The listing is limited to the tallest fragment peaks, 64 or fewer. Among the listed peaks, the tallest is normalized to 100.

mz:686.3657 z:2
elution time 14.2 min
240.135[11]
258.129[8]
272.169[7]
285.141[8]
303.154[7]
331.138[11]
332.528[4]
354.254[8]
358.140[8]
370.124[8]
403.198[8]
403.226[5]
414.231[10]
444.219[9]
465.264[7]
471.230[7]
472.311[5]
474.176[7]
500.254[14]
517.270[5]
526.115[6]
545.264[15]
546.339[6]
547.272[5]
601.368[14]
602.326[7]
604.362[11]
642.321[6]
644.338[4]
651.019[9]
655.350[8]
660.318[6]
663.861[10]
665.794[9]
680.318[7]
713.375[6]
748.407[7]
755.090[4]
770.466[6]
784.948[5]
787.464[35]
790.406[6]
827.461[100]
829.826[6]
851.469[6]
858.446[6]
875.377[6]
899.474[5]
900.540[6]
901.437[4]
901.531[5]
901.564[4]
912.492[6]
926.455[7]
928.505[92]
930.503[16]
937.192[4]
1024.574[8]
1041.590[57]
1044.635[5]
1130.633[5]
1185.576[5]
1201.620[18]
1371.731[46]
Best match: [Carbamidomethyl]-LC[Carbamidomethyl]ITPEELIAR
Conf.: 0.85
Modifications: carbamidomethylation on the N-terminus and carbamidomethylation on C2
Monoisotopic mass: 1370.7228 Da
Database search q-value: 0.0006
Protein match: Adenylate kinase 9 (Ak9, G3UYQ4)
Precursor neutral mass: 1370.717 Da
Stretches of unproven order: E7-R11
Ions assigned: y7 at 827.461; y8 at 928.505; y9 at 1041.590; prec at 1371.731; y10 at 1201.620; b4 at 545.264; y5 at 601.368; b2 at 331.138; y7(2+) at 414.231; b3 at 444.219; y9-NH3 at 1024.574; a2 at 303.154; y6-NH3 at 713.375; b5 at 642.321

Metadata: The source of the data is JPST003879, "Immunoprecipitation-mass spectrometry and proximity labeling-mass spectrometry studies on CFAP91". Organism: Mus musculus. Proteins were proteolysed with trypsin.